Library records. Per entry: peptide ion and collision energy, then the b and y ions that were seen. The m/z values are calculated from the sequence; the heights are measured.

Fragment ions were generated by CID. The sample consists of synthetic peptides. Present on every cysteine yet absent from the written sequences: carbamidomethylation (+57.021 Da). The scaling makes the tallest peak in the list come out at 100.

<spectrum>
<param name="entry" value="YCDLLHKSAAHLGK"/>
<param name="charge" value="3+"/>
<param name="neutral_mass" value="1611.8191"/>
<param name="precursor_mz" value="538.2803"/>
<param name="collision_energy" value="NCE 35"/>
<mz_values>204.134 317.218 324.101 342.195 401.681 406.243 439.128 454.277 465.729 474.772 509.245 525.314 531.314 544.763 552.212 580.282 587.856 596.352 645.370 648.811 665.296 683.383 705.353 725.385 733.864 802.355 811.478 930.450</mz_values>
<intensity_values>2 4 12 2 2 7 6 2 12 11 7 7 8 1 2 2 13 6 100 12 5 18 15 57 11 5 3 2</intensity_values>
<annotation>"y2" "y3" "b2" "y7^2" "b6^2" "y8^2" "b3" "y4" "b7^2" "y9^2" "b8^2" "y5" "y10^2" "b9^2" "b4" "b10^2" "y11^2" "y6" "y12^2" "b11^2" "b5" "y7" "b12^2" "y13^2" "b13^2" "b6" "y8" "b7"</annotation>
</spectrum>

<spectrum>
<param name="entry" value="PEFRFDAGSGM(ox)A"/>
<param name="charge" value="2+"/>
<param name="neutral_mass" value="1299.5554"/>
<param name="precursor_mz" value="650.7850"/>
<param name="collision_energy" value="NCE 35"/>
<mz_values>227.103 237.090 294.112 374.171 381.144 396.687 432.206 438.165 460.717 464.203 504.233 509.202 530.272 532.743 602.259 606.261 624.229 677.341 771.298 792.367 863.405 920.426 927.399 1007.458 1064.480 1074.467 1203.510</mz_values>
<intensity_values>10 8 10 8 7 1 3 17 1 3 6 34 24 44 4 100 14 14 11 76 56 34 7 37 38 31 3</intensity_values>
<annotation>"b2" "y2" "y3" "b3" "y4" "b6^2" "b7^2" "y5" "b8^2" "y9^2" "b9^2" "y6" "b4" "b10^2" "y11^2" "b11^2" "y7" "b5" "y8" "b6" "b7" "b8" "y9" "b9" "b10" "y10" "y11"</annotation>
</spectrum>

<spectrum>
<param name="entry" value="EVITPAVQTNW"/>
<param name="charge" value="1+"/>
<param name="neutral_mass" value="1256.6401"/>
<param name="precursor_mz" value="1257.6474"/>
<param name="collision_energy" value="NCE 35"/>
<mz_values>420.188 443.250 548.246 611.340 647.315 710.408 815.405 838.467 916.452 939.515 1029.536 1053.557</mz_values>
<intensity_values>1 3 12 12 7 21 100 16 62 16 14 23</intensity_values>
<annotation>"y3" "b4" "y4" "b6" "y5" "b7" "y7" "b8" "y8" "b9" "y9" "b10"</annotation>
</spectrum>

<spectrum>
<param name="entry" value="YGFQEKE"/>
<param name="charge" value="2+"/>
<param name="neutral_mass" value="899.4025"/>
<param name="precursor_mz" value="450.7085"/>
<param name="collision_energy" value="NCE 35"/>
<mz_values>148.060 221.092 267.132 276.155 340.666 368.160 369.177 377.182 405.198 496.219 533.257 625.262 680.325 737.346 753.357</mz_values>
<intensity_values>40 58 1 34 31 45 14 10 40 21 48 35 100 85 56</intensity_values>
<annotation>"y1" "b2" "y4^2" "y2" "y5^2" "b3" "y6^2" "b6^2" "y3" "b4" "y4" "b5" "y5" "y6" "b6"</annotation>
</spectrum>

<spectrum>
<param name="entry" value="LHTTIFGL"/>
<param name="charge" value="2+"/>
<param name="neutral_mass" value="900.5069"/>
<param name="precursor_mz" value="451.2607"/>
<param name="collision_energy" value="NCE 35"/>
<mz_values>132.102 189.123 251.150 336.192 352.198 385.713 394.719 550.324 566.330 651.371 713.398 770.420 788.430</mz_values>
<intensity_values>6 52 4 85 4 16 5 5 75 4 100 49 1</intensity_values>
<annotation>"y1" "y2" "b2" "y3" "b3" "b7^2" "y7^2" "y5" "b5" "y6" "b6" "b7" "y7"</annotation>
</spectrum>

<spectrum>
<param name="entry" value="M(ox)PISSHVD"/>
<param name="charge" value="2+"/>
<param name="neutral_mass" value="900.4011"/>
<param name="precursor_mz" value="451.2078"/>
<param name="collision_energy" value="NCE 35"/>
<mz_values>233.113 245.095 329.164 335.155 358.180 377.690 384.689 445.212 457.204 532.244 544.236 657.320 669.302 754.373</mz_values>
<intensity_values>15 22 4 58 36 7 100 91 18 5 60 38 45 22</intensity_values>
<annotation>"y2" "b2" "y6^2" "b6^2" "b3" "y7^2" "b7^2" "b4" "y4" "b5" "y5" "y6" "b6" "y7"</annotation>
</spectrum>

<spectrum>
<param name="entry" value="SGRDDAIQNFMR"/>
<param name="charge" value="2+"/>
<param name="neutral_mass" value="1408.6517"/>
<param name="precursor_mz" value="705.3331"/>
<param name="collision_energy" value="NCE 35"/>
<mz_values>301.162 301.630 306.159 358.172 416.189 453.228 479.223 497.742 531.216 552.757 567.271 602.253 633.306 661.817 695.329 715.337 808.413 843.396 879.451 957.438 994.477 1104.507 1109.504 1235.547</mz_values>
<intensity_values>7 2 2 1 16 7 3 2 72 7 12 11 7 6 56 9 16 12 100 12 23 8 17 19</intensity_values>
<annotation>"b3" "b6^2" "y2" "b7^2" "b4" "y3" "b9^2" "y8^2" "b5" "b10^2" "y4" "b6" "y10^2" "y11^2" "y5" "b7" "y6" "b8" "y7" "b9" "y8" "b10" "y9" "b11"</annotation>
</spectrum>

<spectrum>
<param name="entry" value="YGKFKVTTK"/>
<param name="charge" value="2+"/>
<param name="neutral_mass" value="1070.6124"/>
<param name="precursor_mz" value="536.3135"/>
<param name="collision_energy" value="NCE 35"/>
<mz_values>221.092 248.160 248.631 312.679 349.187 362.213 412.737 426.271 448.277 454.782 463.261 496.255 576.372 624.350 723.419 824.466 851.535 908.556 925.514</mz_values>
<intensity_values>4 9 2 3 32 2 6 49 25 68 14 42 31 12 100 14 8 15 24</intensity_values>
<annotation>"b2" "y2" "b4^2" "b5^2" "b3" "b6^2" "b7^2" "y7^2" "y4" "y8^2" "b8^2" "b4" "y5" "b5" "b6" "b7" "y7" "y8" "b8"</annotation>
</spectrum>

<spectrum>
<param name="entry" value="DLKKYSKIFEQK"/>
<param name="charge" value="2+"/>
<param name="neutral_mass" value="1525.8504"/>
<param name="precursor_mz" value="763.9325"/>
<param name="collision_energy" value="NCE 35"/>
<mz_values>229.118 275.171 357.213 440.250 485.308 521.782 551.282 585.830 626.850 648.372 649.877 664.366 690.880 706.419 735.404 792.461 863.499 879.493 976.583 1042.557 1123.651 1170.652 1252.694 1298.747 1380.752</mz_values>
<intensity_values>3 9 1 3 13 1 13 8 4 12 100 37 24 71 9 5 10 23 10 45 6 26 17 10 22</intensity_values>
<annotation>"b2" "y2" "b3" "y7^2" "b4" "y8^2" "y4" "y9^2" "b10^2" "b5" "y10^2" "y5" "b11^2" "y11^2" "b6" "y6" "b7" "y7" "b8" "y8" "b9" "y9" "b10" "y10" "b11"</annotation>
</spectrum>

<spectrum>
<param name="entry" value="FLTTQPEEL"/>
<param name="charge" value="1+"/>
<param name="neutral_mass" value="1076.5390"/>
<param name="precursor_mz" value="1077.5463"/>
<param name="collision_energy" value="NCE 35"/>
<mz_values>362.207 390.187 463.255 487.240 591.314 615.298 688.366 716.346 817.394 946.452</mz_values>
<intensity_values>4 1 3 100 75 15 6 17 33 84</intensity_values>
<annotation>"b3" "y3" "b4" "y4" "b5" "y5" "b6" "y6" "y7" "b8"</annotation>
</spectrum>